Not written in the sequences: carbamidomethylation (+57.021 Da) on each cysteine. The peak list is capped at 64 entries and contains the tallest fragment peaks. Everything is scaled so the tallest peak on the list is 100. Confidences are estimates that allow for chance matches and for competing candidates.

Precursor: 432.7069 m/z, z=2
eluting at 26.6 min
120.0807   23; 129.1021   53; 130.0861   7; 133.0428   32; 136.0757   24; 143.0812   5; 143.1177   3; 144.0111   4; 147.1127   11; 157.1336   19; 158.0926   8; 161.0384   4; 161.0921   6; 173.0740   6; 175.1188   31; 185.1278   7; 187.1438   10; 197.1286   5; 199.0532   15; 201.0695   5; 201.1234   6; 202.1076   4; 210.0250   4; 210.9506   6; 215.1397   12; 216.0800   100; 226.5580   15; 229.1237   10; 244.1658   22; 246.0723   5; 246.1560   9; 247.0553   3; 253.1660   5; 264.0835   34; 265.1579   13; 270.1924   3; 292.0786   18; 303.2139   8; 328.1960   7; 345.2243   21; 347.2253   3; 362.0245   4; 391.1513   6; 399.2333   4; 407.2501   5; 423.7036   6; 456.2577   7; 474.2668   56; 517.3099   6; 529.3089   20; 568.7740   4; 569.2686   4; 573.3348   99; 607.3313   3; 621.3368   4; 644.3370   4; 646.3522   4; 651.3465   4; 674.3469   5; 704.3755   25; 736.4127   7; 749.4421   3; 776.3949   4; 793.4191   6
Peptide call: CMVEVAR
How sure: 99%
Modifications: only the fixed ones
Chemical formula: C34H61N11O11S2
Calculated monoisotopic mass: 863.3993 Da
From protein: NADH:ubiquinone oxidoreductase, NADH-binding (51 kD) subunit (Ferpe_0861, H9UBT2)
Residues: 475-481
Protein's organism: Fervidobacterium pennivorans
Precursor neutral mass: 863.399 Da
Stretches of unproven order: none
Peak labels: 573.3348 -> y5, 474.2668 -> y4, 264.0835 -> a2, 133.0428 -> a1, 175.1188 -> y1, 704.3755 -> y6, 345.2243 -> y3, 292.0786 -> b2, 229.1237 -> y4-NH3++, 246.1560 -> y2, 158.0926 -> y1-NH3, 328.1960 -> y3-NH3, 456.2577 -> y4-H2O, 423.7036 -> prec-H2O++

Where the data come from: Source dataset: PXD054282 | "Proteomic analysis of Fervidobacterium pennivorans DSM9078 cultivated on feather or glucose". The material is from Fervidobacterium pennivorans DSM 9078. Recorded for this sample: strain: DSM 9078; genome: CP003260. Cleavage enzyme: trypsin. The spectra were recorded on Orbitrap Exploris 480.